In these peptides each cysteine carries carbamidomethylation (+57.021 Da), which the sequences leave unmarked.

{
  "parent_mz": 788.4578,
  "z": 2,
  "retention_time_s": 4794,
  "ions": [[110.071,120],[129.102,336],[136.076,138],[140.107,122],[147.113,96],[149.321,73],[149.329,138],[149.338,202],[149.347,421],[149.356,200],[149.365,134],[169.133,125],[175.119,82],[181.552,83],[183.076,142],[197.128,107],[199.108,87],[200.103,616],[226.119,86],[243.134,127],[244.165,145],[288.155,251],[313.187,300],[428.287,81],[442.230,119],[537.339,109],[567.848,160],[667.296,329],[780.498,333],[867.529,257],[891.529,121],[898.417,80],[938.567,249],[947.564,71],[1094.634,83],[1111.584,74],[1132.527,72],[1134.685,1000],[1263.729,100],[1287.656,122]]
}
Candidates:
  AQLEPVASPAK[Propionyl]K[Propionyl]PK	90%
Modifications: propionylation on K11 and propionylation on K12
Calculated monoisotopic mass: 1574.9032 Da
Matched intensity: 59%
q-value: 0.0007
Protein: Plectin (PLEC, Q15149)
Residues whose order the peaks leave open: A1-Q2, P5-V6, P9-K11
Fragment assignments: 129.102 is y1-H2O; 147.113 is y1; 169.133 is internal PV-CO; 183.076 is b2-NH3; 197.128 is internal PV; 200.103 is b2; 243.134 is internal LE; 244.165 is y2; 313.187 is b3; 428.287 is y3; 442.230 is b4; 537.339 is internal PAK[Propionyl]K[Propionyl]; 567.848 is y10++; 780.498 is y6; 867.529 is y7; 938.567 is y8; 1134.685 is y10; 1263.729 is y11

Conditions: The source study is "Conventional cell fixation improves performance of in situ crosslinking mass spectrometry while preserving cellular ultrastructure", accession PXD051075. Species in the dataset: Escherichia coli and Homo sapiens. The study tests whether pre-fixing cells with 4% formaldehyde, optionally followed by Triton X-100 permeabilization, preserves cell structure and improves in situ protein labeling and crosslinking for crosslinking mass spectrometry. These runs are monovalent NHS-ester labeling experiments in A549 lung carcinoma cells, comparing live cells with formaldehyde-fixed and fixed plus permeabilized cells, to measure the percent of the proteome labeled. The sample: strain: A549; material: cells; treatment: no fixation; dose: 1 mM labeling reagent; time: 30 min labeling; medium: Ham's F-12K with 10% FBS. The protease here was trypsin. MS instrument: Orbitrap Eclipse | fragmentation: HCD.